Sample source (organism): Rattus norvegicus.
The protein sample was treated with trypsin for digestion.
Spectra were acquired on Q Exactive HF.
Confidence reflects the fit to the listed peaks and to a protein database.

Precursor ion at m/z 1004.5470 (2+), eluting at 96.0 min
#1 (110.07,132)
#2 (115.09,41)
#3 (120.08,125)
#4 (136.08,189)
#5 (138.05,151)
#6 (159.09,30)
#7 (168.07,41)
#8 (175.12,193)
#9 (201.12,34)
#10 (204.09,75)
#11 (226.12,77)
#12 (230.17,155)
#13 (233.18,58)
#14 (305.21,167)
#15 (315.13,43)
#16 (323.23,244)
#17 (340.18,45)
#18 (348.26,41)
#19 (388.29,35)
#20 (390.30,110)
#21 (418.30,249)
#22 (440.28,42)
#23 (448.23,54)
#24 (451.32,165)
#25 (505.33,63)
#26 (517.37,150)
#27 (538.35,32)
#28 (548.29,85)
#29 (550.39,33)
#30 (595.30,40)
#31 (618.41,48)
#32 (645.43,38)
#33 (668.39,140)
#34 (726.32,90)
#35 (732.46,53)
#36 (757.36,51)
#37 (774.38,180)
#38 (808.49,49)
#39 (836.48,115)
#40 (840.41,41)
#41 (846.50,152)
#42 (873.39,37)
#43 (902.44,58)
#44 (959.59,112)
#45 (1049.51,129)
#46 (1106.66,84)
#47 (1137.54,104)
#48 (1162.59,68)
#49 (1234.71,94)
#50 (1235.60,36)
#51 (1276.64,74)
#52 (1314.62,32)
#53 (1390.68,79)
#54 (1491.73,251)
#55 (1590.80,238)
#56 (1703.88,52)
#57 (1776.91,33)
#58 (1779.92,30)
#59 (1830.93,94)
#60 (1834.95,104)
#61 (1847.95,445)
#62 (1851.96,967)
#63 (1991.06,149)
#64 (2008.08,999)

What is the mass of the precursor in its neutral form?
2007.079 Da; that is (m/z − 1.00728) times 2.

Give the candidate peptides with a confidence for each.
[+304.2071]-LVTNNIFQPEIMER [0.99]

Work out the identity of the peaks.
Imm-F (120.08), y1 (175.12), whole tag (305.21), a1 (390.30), b1 (418.30), b2 (517.37), y4 (548.29), b3 (618.41), b4 (732.46), y6-17 (757.36), y6 (774.38), b5 (846.50), y7 (902.44), b6 (959.59), y8 (1049.51), b7 (1106.66), y9 (1162.59), b8 (1234.71), y10 (1276.64), y11 (1390.68), y12 (1491.73), y13 (1590.80), precursor (2008.08)

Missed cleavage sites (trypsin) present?
Zero missed sites.

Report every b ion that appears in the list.
b1, b2, b3, b4, b5, b6, b7 and b8.

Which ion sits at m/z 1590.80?
m/z 1590.80 represents y13, namely the last 13 residues (VTNNIFQPEIMER), charge 1+.